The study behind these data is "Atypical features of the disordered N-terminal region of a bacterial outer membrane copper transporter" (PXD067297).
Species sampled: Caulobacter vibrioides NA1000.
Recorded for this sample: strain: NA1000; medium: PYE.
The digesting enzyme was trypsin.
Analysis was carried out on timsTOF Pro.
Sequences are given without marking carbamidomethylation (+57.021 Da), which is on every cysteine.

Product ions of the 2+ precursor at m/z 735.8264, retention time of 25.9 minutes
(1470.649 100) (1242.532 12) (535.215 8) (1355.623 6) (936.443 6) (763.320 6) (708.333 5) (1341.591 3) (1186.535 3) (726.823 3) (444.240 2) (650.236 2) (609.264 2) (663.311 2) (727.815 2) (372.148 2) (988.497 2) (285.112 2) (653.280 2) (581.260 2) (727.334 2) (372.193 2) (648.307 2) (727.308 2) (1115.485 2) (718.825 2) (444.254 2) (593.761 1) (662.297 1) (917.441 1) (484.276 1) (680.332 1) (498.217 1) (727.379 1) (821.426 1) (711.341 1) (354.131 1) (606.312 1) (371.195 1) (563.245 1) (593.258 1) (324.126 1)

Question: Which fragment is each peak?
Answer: 372.148: y3 +SHE; 535.215: y4 +Y; 650.236: y5 +D; 763.320: y6 +I; 593.258: y10++; 1242.532: y11 +G; 1355.623: y12 +L; 609.264: b6; 708.333: b7 +V; 821.426: b8 +I; 936.443: b9 +D; 1186.535: b11 +YS; 593.761: b11++; 662.297: b12++ +H; 680.332: a7; 726.823: parent-H2O++; 727.308: parent-NH3++; 1470.649: parent; 727.815: parent-NH3++ 13C

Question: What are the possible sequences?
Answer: DLGADHVIDYSHE (99%)

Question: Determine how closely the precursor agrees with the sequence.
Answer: Using the theoretical m/z of 735.8284, one obtains an error of -2.7 ppm.

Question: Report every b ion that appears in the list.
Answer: b6, b7, b8, b9, b11 and b12.